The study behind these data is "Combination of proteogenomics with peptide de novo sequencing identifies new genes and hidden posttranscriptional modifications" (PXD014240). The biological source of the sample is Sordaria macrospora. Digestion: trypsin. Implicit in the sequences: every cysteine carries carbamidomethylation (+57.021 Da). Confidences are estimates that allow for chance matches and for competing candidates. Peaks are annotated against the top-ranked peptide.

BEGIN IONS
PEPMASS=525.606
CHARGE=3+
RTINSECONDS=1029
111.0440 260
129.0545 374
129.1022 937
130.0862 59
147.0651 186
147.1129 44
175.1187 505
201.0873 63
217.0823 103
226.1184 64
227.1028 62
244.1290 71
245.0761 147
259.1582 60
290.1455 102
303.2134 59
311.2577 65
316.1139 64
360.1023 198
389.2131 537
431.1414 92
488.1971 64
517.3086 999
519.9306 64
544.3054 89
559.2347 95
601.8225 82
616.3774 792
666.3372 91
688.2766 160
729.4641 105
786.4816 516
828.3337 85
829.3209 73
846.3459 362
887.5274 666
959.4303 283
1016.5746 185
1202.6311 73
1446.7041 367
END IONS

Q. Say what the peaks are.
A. [(175.1187, "y1 +R"), (290.1455, "y2 +D"), (389.2131, "y3 +V"), (517.3086, "y4 +K"), (259.1582, "y4++"), (616.3774, "y5 +V"), (729.4641, "y6 +L"), (786.4816, "y7 +G"), (887.5274, "y8 +T"), (1016.5746, "y9 +E"), (544.3054, "y10++ +A"), (1202.6311, "y11 +D"), (601.8225, "y11++"), (666.3372, "y12++ +E"), (1446.7041, "y13 +D"), (244.1290, "b2 +KD"), (488.1971, "b4 +ED"), (559.2347, "b5 +A"), (688.2766, "b6 +E"), (846.3459, "b8 +TG"), (959.4303, "b9 +L"), (226.1184, "b2-H2O"), (227.1028, "b2-NH3"), (828.3337, "b8-H2O"), (829.3209, "b8-NH3"), (519.9306, "prec-NH3+++"), (201.0873, "internal-AE"), (217.0823, "internal-DE-CO"), (245.0761, "internal-DE"), (316.1139, "internal-EDA"), (360.1023, "internal-DED"), (431.1414, "internal-DEDA")]

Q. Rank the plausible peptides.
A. KDEDAETGLVKVDR
Probability: 99%

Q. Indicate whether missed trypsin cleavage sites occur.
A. 2, after K1 and K11.

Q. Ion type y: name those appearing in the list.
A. y1, y2, y3, y4, y5, y6, y7, y8, y9, y10, y11, y12 and y13.

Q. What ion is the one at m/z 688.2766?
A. The signal at m/z 688.2766 corresponds to b6, namely the first 6 residues (KDEDAE), charge 1+.

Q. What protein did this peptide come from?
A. Coatomer subunit gamma (SMACR_05435, A0A8S8ZPL8), residues 6 to 19.